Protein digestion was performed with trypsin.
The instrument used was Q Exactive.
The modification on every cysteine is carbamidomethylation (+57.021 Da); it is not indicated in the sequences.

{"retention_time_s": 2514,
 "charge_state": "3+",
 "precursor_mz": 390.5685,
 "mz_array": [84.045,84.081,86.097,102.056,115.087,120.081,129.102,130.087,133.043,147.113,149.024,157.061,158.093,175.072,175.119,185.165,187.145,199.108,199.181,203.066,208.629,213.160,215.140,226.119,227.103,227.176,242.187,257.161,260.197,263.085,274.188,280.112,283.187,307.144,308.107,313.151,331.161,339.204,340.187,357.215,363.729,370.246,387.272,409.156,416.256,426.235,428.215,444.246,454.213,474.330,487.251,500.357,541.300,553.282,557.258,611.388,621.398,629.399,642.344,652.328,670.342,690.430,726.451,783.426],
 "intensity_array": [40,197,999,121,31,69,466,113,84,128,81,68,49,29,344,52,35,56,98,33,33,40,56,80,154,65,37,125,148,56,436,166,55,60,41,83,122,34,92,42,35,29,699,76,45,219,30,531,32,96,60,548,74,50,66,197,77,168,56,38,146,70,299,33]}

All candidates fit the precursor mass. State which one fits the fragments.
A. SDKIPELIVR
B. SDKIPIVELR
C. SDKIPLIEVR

Choice A, SDKIPELIVR. Matches among the b and y ions: 13 for A, 8 for B and 9 for C.

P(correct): 99%
Interpreted peaks: 84.045: immonium E-H2O; 84.081: immonium K-NH3; 86.097: immonium L/I; 102.056: immonium E; 158.093: y1-NH3; 175.072: a2; 175.119: y1; 185.165: int IV-CO; 199.108: int PE-CO; 199.181: int LI-CO; 203.066: b2; 213.160: int IV; 227.103: int PE; 227.176: int LI; 242.187: int KI; 257.161: y2-NH3; 274.188: y2; 313.151: b3-H2O; 331.161: b3; 340.187: int IPE; 357.215: int DKI; 363.729: y6²⁺; 370.246: y3-NH3; 387.272: y3; 426.235: b4-H2O; 444.246: b4; 500.357: y4; 541.300: b5; 611.388: y5-H2O; 629.399: y5; 642.344: a6; 652.328: b6-H2O; 670.342: b6; 726.451: y6; 783.426: b7